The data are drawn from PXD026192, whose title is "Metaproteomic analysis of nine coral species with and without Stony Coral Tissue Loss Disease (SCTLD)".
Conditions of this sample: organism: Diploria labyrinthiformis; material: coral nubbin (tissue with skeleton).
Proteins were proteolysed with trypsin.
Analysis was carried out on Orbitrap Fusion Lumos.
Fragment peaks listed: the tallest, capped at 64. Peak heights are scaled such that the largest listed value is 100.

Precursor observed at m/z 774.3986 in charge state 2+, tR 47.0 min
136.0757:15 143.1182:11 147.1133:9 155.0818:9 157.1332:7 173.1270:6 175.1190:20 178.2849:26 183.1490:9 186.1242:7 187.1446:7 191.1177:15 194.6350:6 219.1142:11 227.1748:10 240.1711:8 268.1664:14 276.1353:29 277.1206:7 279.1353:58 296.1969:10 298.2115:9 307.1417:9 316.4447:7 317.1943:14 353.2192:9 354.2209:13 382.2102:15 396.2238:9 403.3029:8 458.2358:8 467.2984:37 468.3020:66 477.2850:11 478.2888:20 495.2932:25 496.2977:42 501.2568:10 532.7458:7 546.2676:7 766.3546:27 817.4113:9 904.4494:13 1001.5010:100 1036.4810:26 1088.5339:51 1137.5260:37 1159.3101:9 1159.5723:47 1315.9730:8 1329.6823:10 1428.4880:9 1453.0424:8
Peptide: AFGLASPSTNGIDAAR
Posterior probability: 99%
PTMs: none | Formula: C66H106N20O23 | Calculated monoisotopic mass: 1546.7740 Da | Precursor error: +5.6 ppm | Cleavages seen: 9 of 15 | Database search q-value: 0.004 | Precursor neutral mass: 1546.783 Da | Order not shown by the fragments: A1-F2, T9-D13
Peak identities: y10 1001.5010, y11 1088.5339, y12 1159.5723, b3 276.1353, y1 175.1190, a2 191.1177, y3 317.1943, y9 904.4494, b2 219.1142, y14 1329.6823, y10++ 501.2568, y8 817.4113